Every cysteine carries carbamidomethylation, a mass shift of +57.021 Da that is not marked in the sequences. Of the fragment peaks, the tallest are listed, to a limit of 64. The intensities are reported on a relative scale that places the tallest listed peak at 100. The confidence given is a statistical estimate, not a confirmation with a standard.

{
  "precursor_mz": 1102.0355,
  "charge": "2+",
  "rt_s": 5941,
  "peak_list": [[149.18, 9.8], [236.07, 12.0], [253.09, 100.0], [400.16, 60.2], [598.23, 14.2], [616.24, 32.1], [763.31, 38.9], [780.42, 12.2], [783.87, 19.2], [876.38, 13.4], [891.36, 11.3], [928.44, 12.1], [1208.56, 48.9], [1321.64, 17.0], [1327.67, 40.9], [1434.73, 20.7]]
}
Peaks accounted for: y6 = 780.42; y11 = 1327.67; b2 +DH = 253.09; b3 +F = 400.16; b5 +SE = 616.24; b6 +F = 763.31; b7 +L = 876.38; b5-H2O = 598.23
Best hit: DHFSEFLPYSTVYLEVEK
Assignment confidence: 0.90
Competing matches: none in contention
Modified residues: none | Molecular formula: C104H147N21O32 | Matched intensity: 67% | Bond coverage: 6 of 17 | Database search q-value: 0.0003 | Neutral mass: 2202.056 Da

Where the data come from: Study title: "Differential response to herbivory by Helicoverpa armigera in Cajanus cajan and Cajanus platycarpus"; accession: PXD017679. The specimen is from Cajanus cajan. Sample details: material: leaf. Enzyme: trypsin. The data come from Q Exactive HF.